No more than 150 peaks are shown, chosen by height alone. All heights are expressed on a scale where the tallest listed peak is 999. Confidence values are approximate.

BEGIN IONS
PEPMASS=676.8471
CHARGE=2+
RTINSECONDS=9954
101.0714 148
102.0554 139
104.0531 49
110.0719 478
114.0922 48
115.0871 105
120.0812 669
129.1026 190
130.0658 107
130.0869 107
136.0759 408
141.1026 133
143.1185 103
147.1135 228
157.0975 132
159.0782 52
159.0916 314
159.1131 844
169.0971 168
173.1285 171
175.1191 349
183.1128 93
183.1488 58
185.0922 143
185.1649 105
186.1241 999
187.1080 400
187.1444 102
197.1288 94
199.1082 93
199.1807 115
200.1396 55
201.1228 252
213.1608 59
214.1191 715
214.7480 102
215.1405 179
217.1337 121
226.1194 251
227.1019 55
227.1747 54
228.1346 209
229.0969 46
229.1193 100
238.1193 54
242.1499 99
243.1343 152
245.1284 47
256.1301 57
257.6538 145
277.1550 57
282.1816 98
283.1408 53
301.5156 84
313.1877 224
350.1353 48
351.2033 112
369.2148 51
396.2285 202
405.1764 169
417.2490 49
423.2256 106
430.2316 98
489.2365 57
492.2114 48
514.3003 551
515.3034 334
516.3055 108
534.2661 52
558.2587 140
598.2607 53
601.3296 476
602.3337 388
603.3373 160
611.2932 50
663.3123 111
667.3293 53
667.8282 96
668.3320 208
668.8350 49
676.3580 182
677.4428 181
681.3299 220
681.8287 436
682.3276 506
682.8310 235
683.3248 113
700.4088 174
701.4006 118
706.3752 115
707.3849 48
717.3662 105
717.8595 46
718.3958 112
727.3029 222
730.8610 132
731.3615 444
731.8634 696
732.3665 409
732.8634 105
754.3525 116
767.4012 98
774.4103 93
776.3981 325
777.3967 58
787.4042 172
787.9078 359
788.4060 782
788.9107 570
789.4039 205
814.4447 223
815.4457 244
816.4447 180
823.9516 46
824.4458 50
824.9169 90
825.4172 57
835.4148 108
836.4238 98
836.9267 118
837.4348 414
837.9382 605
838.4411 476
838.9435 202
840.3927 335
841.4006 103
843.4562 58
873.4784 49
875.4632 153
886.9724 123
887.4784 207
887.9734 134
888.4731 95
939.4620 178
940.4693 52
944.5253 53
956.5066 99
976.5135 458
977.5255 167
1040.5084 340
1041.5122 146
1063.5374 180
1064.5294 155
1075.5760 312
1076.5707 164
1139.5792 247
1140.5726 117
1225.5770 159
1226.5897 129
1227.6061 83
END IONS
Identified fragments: 186.12 a2+; 214.12 b2+; 120.08 immonium F; 976.51 y8-CH4SO+; 175.12 y1+; 1040.51 y8+; 840.39 y6+; 776.40 y6-CH4SO+; 1075.58 y9-CH4SO+; 1139.58 y9+; 313.19 b3+; 727.30 y5+; 668.33 parent-NH3++; 396.23 b4-H2O+; 939.46 y7+; 977.53 y8-CH4SO+ iso1; 1076.57 y9-CH4SO+ iso1; 875.46 y7-CH4SO+; 1041.51 y8+ iso1; 102.06 immonium E; 1140.57 y9+ iso1; 663.31 y5-CH4SO+; 841.40 y6+ iso1; 777.40 y6-CH4SO+ iso1; 598.26 y4+; 940.47 y7+ iso1; 534.27 y4-CH4SO+; 668.84 parent-NH3++ iso1; 104.05 immonium M
Candidates: {"NVVTVLEEFM[Oxidation]R": "near certain"}
Modifications: oxidation on M10 | Chemical formula: C59H97N15O19S | Precursor mass error: -0.7 ppm | Explained intensity: 25% | Protein: Chromosome 17 open reading frame 75 (C17orf75, A0A8V1AMY3) | Location: 385-395 | Neutral mass: 1351.680 Da | Order taken from the database: N1-V2, E8-M10
Looks chimeric with: RPPAESDLAATDHVLVVINVSPLER [z=4] - 417.25 y3+; 514.30 y4+; 601.33 y5+; 814.44 y7+

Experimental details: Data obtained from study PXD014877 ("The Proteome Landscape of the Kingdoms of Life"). The sample: organism: Gallus gallus; fraction: high-pH fraction 7. Enzyme: trypsin. Peptides were fragmented with HCD and the spectra were recorded on Q Exactive.